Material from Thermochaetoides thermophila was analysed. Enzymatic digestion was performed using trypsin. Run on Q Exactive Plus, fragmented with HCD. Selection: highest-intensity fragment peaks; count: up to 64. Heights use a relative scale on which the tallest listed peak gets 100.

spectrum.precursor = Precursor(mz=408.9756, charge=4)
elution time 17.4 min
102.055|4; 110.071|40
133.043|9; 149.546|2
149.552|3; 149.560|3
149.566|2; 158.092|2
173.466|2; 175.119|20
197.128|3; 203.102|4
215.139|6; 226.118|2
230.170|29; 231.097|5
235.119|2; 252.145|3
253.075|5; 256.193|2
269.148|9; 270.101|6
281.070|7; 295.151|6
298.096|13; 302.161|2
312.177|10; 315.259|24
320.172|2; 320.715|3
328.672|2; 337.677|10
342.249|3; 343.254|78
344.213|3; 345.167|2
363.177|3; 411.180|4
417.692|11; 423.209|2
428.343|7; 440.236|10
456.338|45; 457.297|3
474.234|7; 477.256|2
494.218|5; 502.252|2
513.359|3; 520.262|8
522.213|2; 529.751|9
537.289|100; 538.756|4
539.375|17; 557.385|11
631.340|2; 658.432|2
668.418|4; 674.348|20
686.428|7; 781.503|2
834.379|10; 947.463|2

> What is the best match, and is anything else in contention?
[+229.1629]-LLTELC[+57.0215]HPQHR (prob. 0.85) or [+229.1629]-LLTEIC[+57.0215]HPQHR (prob. 0.15)
Leucine and isoleucine cannot be told apart here.

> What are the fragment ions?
[(175.119, "y1"), (312.177, "y2"), (440.236, "y3"), (537.289, "y4"), (269.148, "y4++"), (674.348, "y5"), (337.677, "y5++"), (834.379, "y6"), (417.692, "y6++"), (947.463, "y7"), (474.234, "y7++"), (538.756, "y8++"), (343.254, "b1"), (456.338, "b2"), (557.385, "b3"), (686.428, "b4"), (158.092, "y1-NH3"), (295.151, "y2-NH3"), (423.209, "y3-NH3"), (520.262, "y4-NH3"), (529.751, "y8-H2O++"), (539.375, "b3-H2O"), (668.418, "b4-H2O"), (781.503, "b5-H2O"), (315.259, "a1"), (428.343, "a2"), (658.432, "a4"), (197.128, "LT-H2O internal"), (203.102, "TE-CO internal"), (215.139, "LT internal"), (226.118, "PQ internal"), (231.097, "TE internal"), (235.119, "HP internal"), (270.101, "C[+57.0215]H-CO internal"), (298.096, "C[+57.0215]H internal"), (363.177, "HPQ internal"), (411.180, "LC[+57.0215]H internal"), (102.055, "imm. E"), (110.071, "imm. H"), (133.043, "imm. C(cam)"), (230.170, "tag ion")]

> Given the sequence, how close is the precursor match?
The error is -2.2 ppm, given a calculated m/z of 408.9765.

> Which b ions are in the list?
b1, b2, b3 and b4.

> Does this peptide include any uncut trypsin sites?
No missed sites.

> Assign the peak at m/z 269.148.
Peak at m/z 269.148, assigned y4++: the last 4 residues (PQHR), charge 2+.